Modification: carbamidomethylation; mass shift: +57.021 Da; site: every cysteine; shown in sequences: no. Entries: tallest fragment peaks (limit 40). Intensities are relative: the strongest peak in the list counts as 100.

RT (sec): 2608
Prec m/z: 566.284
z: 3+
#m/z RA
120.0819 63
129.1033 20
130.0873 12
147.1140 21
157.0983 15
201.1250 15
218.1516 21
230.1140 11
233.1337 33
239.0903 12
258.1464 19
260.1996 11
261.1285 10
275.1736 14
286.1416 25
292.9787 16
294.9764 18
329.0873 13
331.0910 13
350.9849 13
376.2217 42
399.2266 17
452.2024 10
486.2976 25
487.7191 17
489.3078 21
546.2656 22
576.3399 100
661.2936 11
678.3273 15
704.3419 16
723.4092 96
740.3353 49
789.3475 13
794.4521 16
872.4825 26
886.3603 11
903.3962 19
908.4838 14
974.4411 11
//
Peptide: VGELM[Oxidation]DQNAFSLTQK
Confidence: 99%
Other contenders: none
Mods: oxidation on M5
Formula: C72H117N19O26S
Share of listed intensity explained: 70%
Backbone bonds with an ion: 13 of 14
Protein match: General transcription factor IIH subunit 5 (GTF2H5, Q6ZYL4)
Precursor neutral mass: 1695.830 Da
Stretches of unproven order: V1-G2
Peaks accounted for: 120.0819 immonium F, 129.1033 a2, 130.0873 y1-NH3, 147.1140 y1, 157.0983 b2, 201.1250 internal-SL, 230.1140 internal-TQ, 233.1337 internal-LM[Oxidation]-CO, 258.1464 a3, 261.1285 internal-LM[Oxidation], 275.1736 y2, 286.1416 b3, 376.2217 y3, 399.2266 b4, 489.3078 y4, 546.2656 b5, 576.3399 y5, 661.2936 b6, 723.4092 y6, 789.3475 b7, 794.4521 y7, 886.3603 b8-NH3, 903.3962 b8, 908.4838 y8, 974.4411 b9

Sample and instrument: The sample analysed here came from Homo sapiens. The digest was prepared with trypsin. Fragmentation was carried out by HCD.